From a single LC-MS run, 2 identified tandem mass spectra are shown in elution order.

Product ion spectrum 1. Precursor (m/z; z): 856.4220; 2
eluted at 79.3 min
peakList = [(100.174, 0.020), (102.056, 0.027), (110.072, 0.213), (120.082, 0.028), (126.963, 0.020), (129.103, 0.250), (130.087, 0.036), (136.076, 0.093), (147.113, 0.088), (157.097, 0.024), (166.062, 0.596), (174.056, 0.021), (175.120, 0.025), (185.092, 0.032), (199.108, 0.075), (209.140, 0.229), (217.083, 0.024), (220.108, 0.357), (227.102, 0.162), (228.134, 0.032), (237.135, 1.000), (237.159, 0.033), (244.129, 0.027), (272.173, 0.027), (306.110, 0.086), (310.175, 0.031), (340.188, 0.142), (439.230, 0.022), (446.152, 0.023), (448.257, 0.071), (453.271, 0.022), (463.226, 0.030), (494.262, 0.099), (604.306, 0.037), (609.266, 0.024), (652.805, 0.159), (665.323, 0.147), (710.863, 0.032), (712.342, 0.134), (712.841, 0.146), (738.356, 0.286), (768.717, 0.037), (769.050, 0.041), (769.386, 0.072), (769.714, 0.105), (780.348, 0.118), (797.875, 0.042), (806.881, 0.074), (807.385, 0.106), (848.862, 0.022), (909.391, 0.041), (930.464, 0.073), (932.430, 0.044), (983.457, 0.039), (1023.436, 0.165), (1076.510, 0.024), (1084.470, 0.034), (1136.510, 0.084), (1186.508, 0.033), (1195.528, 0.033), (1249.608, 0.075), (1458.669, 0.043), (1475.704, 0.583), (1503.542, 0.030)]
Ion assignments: 147.11 is y1, 310.18 is y2, 494.26 is y4, 665.32 is y6, 780.35 is y7, 909.39 is y8, 1023.44 is y9, 1136.51 is y10, 1249.61 is y11, 1475.70 is y13, 738.36 is y13^2+, 806.88 is y14^2+, 237.14 is b2, 463.23 is b4, 129.10 is y1-H2O, 130.09 is y1-NH3, 1458.67 is y13-NH3, 797.88 is y14-H2O^2+, 209.14 is a2, 157.10 is internal-PS-CO, 185.09 is internal-PS, 199.11 is internal-PE-CO, 227.10 is internal-PE, 228.13 is internal-IN, 340.19 is internal-PEI, 453.27 is internal-PEII, 102.06 is imm(E), 110.07 is imm(H), 136.08 is imm(Y), 807.39 is y14^2+ M+1
Assignment: VHPEIINEN[+0.9840]GNPSYK
Match confidence: 99%
Calculated monoisotopic mass: 1710.8213 Da
Explained intensity: 64%

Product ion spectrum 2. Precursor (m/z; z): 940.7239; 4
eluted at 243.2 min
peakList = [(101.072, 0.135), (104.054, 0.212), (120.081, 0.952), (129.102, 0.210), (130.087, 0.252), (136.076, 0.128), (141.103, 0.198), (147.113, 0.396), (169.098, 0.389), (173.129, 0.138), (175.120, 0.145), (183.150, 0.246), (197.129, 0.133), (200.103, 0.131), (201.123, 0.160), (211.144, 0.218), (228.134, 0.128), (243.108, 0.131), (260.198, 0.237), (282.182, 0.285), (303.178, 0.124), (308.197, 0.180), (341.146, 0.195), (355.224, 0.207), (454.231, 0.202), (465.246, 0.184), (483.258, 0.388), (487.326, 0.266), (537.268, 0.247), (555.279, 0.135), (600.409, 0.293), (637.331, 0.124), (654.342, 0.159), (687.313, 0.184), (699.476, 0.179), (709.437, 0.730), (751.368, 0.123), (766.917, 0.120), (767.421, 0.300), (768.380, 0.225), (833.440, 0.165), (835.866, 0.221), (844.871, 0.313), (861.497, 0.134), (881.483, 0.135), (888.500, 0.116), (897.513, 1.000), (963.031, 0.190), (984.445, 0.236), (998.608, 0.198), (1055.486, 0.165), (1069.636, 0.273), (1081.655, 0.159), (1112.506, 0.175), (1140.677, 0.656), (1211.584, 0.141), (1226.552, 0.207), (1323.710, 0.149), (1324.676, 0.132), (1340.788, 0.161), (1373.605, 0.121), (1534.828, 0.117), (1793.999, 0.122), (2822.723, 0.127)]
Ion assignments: 147.11 is y1, 260.20 is y2, 487.33 is y4, 600.41 is y5, 699.48 is y6, 1069.64 is y9, 1140.68 is y10, 1340.79 is y12, 1794.00 is y17, 897.51 is y17^2+, 963.03 is y18^2+, 1324.68 is y25^2+, 169.10 is b2, 282.18 is b3, 483.26 is b5, 637.33 is b7, 768.38 is b8, 984.45 is b10, 1055.49 is b11, 1112.51 is b12, 1226.55 is b13, 1373.61 is b14, 129.10 is y1-H2O, 130.09 is y1-NH3, 888.50 is y17-H2O^2+, 465.25 is b5-H2O, 141.10 is a2, 173.13 is internal-IS-CO, 183.15 is internal-PI-CO, 200.10 is internal-AQ, 201.12 is internal-IS, 211.14 is internal-PI, 228.13 is internal-QV, 243.11 is internal-QN, 341.15 is internal-PAN[+0.9840]G, 454.23 is internal-PAN[+0.9840]GL, 555.28 is internal-PAN[+0.9840]GLT, 101.07 is imm(Q), 104.05 is imm(M), 120.08 is imm(F)
Assignment: APISNPGMSEAGNFGGNSFMPAN[+0.9840]GLTVAQNQVLNLIK
Match confidence: 99%
Calculated monoisotopic mass: 3758.8396 Da
Explained intensity: 69%

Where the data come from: The sample was taken from Homo sapiens. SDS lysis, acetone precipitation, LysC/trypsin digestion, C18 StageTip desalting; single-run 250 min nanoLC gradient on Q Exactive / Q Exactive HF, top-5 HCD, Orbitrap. Sample details: material: cell line; strain: IGROV1CP. Digested with trypsin. The peptide ions were fragmented by HCD.